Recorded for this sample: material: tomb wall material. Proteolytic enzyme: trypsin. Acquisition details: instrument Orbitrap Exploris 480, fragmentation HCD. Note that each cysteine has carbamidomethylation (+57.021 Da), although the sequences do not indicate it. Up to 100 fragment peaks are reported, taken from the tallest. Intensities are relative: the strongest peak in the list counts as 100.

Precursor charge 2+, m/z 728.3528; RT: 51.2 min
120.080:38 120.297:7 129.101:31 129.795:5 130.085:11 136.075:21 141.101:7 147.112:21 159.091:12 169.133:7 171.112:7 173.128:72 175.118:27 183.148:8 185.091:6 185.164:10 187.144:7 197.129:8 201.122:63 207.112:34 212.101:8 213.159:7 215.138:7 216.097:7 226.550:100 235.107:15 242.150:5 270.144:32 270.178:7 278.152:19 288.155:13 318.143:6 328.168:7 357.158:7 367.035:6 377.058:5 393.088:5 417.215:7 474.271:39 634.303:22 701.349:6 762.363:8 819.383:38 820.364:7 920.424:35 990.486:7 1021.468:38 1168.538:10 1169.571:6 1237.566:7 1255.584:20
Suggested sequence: SLSFTTGQCPVMK
Estimated confidence: almost certain
Modified residues: only the fixed ones
Calculated mass: 1454.6898 Da
Explained intensity: 66%
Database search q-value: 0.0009
Observed mass: 1454.691 Da
Matched peaks:
m/z 147.112: y1
m/z 278.152: y2
m/z 474.271: y4
m/z 634.303: y5
m/z 762.363: y6
m/z 819.383: y7
m/z 920.424: y8
m/z 1021.468: y9
m/z 1168.538: y10
m/z 1255.584: y11
m/z 201.122: b2
m/z 288.155: b3
m/z 129.101: y1-H2O
m/z 130.085: y1-NH3
m/z 1237.566: y11-H2O
m/z 270.144: b3-H2O
m/z 417.215: b4-H2O
m/z 173.128: a2
m/z 169.133: internal PV-CO
m/z 197.129: internal PV
m/z 207.112: internal SF-CO
m/z 235.107: internal SF
m/z 328.168: internal PVM
m/z 357.158: internal CPV
m/z 120.080: imm F